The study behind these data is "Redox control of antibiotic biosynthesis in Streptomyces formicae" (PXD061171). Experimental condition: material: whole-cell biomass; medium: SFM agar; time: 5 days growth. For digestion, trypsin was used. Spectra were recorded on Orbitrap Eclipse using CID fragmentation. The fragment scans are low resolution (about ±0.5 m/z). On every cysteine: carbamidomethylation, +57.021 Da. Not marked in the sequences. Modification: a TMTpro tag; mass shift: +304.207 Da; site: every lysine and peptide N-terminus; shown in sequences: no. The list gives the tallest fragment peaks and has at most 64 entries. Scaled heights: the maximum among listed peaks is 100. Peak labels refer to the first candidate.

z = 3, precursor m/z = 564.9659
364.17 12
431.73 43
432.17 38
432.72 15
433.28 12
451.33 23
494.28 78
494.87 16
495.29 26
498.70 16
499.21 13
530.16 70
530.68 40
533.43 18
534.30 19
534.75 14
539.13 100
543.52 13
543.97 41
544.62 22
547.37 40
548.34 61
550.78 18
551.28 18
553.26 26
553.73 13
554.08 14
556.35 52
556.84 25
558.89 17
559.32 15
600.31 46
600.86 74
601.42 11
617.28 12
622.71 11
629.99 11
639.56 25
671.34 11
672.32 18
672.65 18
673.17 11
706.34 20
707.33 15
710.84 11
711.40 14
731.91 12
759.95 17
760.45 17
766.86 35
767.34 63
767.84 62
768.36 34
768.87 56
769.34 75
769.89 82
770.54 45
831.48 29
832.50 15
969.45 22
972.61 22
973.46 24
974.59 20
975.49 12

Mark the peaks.
431.73: y7++
494.28: y4
539.13: y9++
600.31: b8++
617.28: b3
706.34: y6
759.95: b11++
831.48: b5
832.50: b5 13C

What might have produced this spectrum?
QIAVDRPDMMGR 99%